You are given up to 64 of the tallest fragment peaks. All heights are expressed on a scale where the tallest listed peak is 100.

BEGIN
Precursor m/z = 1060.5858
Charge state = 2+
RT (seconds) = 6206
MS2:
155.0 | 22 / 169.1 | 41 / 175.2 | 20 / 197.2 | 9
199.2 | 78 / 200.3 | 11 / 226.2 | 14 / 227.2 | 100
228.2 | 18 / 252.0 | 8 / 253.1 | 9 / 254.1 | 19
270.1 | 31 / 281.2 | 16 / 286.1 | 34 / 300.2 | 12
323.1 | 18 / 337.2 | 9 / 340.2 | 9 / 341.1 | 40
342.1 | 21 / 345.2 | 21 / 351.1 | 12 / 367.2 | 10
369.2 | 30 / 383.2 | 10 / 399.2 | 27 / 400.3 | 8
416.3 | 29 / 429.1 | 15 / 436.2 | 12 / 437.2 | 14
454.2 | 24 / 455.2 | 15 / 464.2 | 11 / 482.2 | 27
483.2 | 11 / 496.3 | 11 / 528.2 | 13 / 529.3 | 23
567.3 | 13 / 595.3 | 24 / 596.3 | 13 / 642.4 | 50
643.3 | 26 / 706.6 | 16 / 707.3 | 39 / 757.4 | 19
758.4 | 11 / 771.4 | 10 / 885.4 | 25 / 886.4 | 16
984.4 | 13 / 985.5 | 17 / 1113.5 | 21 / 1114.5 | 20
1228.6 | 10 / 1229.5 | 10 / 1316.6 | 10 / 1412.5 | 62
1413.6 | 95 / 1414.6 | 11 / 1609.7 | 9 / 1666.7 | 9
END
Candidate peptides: {"ILIDGPVPSDEVQDLLAGIR": "99%"}
Formula: C94H158N24O31 | Bonds covered: 13 of 19 | From protein: Uncharacterized protein (SPN3US_0109, G5DEK2) | Residues: 84-103 | Precursor neutral mass: 2119.157 Da | Stretches of unproven order: D4-V7, P8-S9, G18-I19
Peak annotations:
| m/z | ion |
|---|---|
| 175.2 | y1 |
| 345.2 | y3 |
| 416.3 | y4 |
| 529.3 | y5 |
| 642.4 | y6 |
| 757.4 | y7 |
| 885.4 | y8 |
| 984.4 | y9 |
| 1113.5 | y10 |
| 1228.6 | y11 |
| 1412.5 | y13 |
| 707.3 | y13++ |
| 227.2 | b2 |
| 340.2 | b3 |
| 270.1 | y2-H2O |
| 399.2 | y4-NH3 |
| 437.2 | b4-H2O |
| 199.2 | a2 |
| 400.3 | y4-NH3 iso1 |
| 643.3 | y6 iso1 |
| 758.4 | y7 iso1 |
| 886.4 | y8 iso1 |

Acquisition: Species of origin: Salmonella phage SPN3US. Sample details: material: cells; medium: M9CA medium with glucose. The peptides come from proteins digested with trypsin. Mass spectrometer: Orbitrap Fusion Lumos. The fragment scans are low resolution (about ±0.5 m/z).